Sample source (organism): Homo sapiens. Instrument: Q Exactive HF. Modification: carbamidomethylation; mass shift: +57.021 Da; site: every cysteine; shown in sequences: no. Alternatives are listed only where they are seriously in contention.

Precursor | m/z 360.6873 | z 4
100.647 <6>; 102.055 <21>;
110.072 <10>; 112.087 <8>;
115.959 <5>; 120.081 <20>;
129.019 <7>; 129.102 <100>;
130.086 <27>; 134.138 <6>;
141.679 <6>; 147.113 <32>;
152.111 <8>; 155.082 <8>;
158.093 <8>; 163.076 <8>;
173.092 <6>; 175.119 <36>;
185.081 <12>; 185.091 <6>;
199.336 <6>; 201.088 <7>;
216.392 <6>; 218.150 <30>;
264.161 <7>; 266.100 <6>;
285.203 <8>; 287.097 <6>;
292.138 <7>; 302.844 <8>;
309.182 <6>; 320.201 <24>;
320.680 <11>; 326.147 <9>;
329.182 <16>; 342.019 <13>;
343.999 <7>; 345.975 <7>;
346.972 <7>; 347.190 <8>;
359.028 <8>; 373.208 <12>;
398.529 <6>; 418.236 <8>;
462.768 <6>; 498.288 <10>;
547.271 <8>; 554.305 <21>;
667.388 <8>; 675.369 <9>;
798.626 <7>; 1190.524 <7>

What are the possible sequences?
RKAS[Phospho]EIKEAEAK (0.99)

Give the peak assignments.
129.102 is y1-H2O; 147.113 is y1; 218.150 is y2; 130.086 is y1-NH3; 554.305 is b5-H3PO4; 102.055 is immonium E; 329.182 is y3-H2O; 498.288 is b9-H3PO4 2+; 675.369 is y6; 667.388 is b6-H3PO4; 347.190 is y3; 285.203 is b2; 112.087 is immonium R-NH3; 547.271 is y5; 462.768 is b8-H3PO4 2+

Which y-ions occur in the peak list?
y1, y2, y3, y5 and y6.